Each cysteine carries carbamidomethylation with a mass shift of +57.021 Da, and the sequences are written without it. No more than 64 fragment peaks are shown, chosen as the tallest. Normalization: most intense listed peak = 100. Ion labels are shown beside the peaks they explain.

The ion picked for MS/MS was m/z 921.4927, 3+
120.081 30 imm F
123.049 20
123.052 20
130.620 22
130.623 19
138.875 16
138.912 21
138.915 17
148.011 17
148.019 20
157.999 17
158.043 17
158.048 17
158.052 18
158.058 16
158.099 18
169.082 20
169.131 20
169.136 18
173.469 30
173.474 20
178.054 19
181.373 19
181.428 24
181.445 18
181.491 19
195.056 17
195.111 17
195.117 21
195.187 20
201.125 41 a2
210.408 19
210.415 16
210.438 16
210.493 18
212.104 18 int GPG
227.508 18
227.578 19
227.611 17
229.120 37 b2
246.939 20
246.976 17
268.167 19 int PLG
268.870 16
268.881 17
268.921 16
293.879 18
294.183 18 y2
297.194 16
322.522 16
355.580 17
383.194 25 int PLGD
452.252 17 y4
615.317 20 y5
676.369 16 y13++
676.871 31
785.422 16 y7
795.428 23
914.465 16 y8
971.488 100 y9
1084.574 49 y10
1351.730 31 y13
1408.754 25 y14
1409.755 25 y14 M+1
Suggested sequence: DIFPLGDILADALGPGLLGEAVYSAFK, 90%
PTMs: none
Monoisotopic mass: 2761.4578 Da
Error: -0.6 ppm
Share of listed intensity explained: 36%
Backbone bonds with an ion: 10 of 26
Source protein: Putative hydroxylamine oxidoreductase hao (hao, Q1Q5N7)
Protein positions: 432-458
Protein's organism: Kuenenia stuttgartiensis
Neutral mass: 2761.456 Da
Stretches of unproven order: D1-I2, F3-L13, P15-L17, A21-V22, S24-A25, F26-K27

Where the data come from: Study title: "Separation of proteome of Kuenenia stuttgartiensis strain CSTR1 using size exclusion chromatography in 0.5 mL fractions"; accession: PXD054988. Sample origin: Candidatus Kuenenia stuttgartensis. Conditions of this sample: run type: fraction series; strain: CSTR1; material: cell extract; extract: size exclusion fraction F3 (0.5 mL); fraction: F3. The sample was digested using trypsin. Measured on Orbitrap Fusion (HCD).